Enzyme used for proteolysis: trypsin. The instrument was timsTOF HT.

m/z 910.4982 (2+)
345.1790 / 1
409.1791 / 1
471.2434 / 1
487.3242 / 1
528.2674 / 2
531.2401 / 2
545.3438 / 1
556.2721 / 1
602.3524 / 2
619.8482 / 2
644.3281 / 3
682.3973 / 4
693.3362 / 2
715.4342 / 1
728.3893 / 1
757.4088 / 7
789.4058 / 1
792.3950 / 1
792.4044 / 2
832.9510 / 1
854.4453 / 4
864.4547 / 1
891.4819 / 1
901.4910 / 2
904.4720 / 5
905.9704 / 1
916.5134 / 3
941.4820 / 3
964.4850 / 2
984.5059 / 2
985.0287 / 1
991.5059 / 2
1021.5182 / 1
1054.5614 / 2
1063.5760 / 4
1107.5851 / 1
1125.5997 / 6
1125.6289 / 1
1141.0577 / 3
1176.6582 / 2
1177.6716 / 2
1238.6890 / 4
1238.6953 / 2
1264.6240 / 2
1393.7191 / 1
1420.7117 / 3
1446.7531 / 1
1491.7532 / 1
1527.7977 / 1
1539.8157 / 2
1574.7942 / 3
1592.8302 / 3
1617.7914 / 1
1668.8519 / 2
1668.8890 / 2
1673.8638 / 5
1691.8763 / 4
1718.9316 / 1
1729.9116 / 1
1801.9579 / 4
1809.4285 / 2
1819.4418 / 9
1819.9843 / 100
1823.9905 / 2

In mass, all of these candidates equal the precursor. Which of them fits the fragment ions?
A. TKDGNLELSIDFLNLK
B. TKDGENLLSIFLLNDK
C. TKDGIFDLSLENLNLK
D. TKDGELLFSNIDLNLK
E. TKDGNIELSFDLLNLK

Option D, TKDGELLFSNIDLNLK.

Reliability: near certain
Ions assigned:
b3: 345.1790
y4: 487.3242
b5: 531.2401
y5: 602.3524
b6: 644.3281
y6: 715.4342
b7: 757.4088
precursor-H2O²⁺: 901.4910
b8: 904.4720
y8: 916.5134
b9: 991.5059
y9: 1063.5760
y10: 1176.6582
y10 iso1: 1177.6716
b13: 1446.7531
b15: 1673.8638
y15: 1718.9316
precursor: 1819.9843